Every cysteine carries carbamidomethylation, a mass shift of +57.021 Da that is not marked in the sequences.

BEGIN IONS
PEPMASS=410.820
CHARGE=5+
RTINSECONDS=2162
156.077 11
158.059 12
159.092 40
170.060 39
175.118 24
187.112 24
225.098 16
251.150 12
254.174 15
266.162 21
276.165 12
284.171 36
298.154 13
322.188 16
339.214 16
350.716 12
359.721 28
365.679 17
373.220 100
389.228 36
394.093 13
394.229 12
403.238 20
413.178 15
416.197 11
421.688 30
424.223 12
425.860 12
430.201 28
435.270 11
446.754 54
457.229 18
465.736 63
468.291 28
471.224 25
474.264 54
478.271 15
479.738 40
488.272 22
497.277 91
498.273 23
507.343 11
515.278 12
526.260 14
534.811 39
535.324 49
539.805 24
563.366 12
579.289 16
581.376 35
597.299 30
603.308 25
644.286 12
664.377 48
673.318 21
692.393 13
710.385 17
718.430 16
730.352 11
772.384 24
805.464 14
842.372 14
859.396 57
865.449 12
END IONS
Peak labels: 284.171 = y2 +HK | 468.291 = y4 +AI | 581.376 = y5 +L | 718.430 = y6 +H | 359.721 = y6++ | 805.464 = y7 +S | 403.238 = y7++ | 446.754 = y8++ +S | 497.277 = y9++ +T | 730.352 = b6 | 365.679 = b6++ | 859.396 = b7 +E | 430.201 = b7++ | 479.738 = b8++ +V | 266.162 = y2-H2O | 394.229 = y7-H2O++ | 488.272 = y9-H2O++ | 298.154 = b2-NH3 | 842.372 = b7-NH3 | 421.688 = b7-NH3++ | 471.224 = b8-NH3++ | 322.188 = internal HLA | 413.178 = internal TSSH | 435.270 = internal HLAI | 159.092 = W immonium
Interpretation: WKKGDDEVVTSSHLAIHK
Probability correct: 99%
Formula: C91H144N26O28
Intensity explained: 43%
Backbone bonds with an ion: 10 of 17
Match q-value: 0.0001
Protein match: Titin (Ttn, A2ASS6)
Residues: 20721-20738
Taxon: Mus musculus
Neutral mass: 2049.064 Da

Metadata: The biological material was derived from Mus musculus. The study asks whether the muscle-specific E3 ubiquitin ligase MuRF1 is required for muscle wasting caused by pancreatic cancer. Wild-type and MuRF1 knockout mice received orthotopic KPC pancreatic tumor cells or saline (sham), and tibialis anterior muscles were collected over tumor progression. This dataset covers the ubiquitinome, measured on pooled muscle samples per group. Sample details: material: tibialis anterior muscle (pooled); extract: diGly (K-ε-GG) ubiquitin remnant peptide enrichment. The digestion used trypsin. Instrument: Orbitrap Fusion Lumos, HCD.